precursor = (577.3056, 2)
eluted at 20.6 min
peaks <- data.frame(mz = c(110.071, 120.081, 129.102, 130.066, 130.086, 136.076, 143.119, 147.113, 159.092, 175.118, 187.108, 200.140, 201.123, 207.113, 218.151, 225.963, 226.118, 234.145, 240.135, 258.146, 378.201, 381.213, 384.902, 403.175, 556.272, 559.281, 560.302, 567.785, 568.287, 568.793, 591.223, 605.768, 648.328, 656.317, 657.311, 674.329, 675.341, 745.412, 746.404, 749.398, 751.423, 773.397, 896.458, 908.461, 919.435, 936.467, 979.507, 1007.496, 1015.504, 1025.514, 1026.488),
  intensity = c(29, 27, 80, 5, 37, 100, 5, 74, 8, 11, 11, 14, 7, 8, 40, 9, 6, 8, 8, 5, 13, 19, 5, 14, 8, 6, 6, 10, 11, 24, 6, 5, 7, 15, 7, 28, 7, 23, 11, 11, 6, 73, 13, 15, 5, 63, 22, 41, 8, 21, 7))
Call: RMDLASVYAK
Confidence: 99%
Mods: none
Formula: C50H84N14O15S
Monoisotopic mass: 1152.5961 Da
Precursor error: +0.4 ppm
Share of listed intensity explained: 71%
Peak annotations: y1-H2O at 129.102, y1-NH3 at 130.086, immonium Y at 136.076, y1 at 147.113, int. SV at 187.108, y2-H2O at 200.140, y2-NH3 at 201.123, y2 at 218.151, int. ASV-H2O at 240.135, int. ASV at 258.146, b7-H2O++ at 378.201, y3 at 381.213, b3 at 403.175, p-NH3++ at 568.793, b6-H2O at 656.317, b6 at 674.329, b7 at 773.397, a8 at 908.461, b8-NH3 at 919.435, b8 at 936.467, a9 at 979.507, b9 at 1007.496

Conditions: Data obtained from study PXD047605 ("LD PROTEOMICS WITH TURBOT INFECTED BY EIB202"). The sample derives from Scophthalmus maximus. Liver homogenised in sucrose buffer, lipid droplets purified by ultracentrifugation and washing, proteins extracted; 4D label-free LC-MS/MS on Q Exactive HF. Sample conditions: material: liver lipid droplets; time: 48 hours post-injection; treatment: PBS injection (control). The protein sample was treated with trypsin for digestion. Acquired on Q Exactive HF with HCD.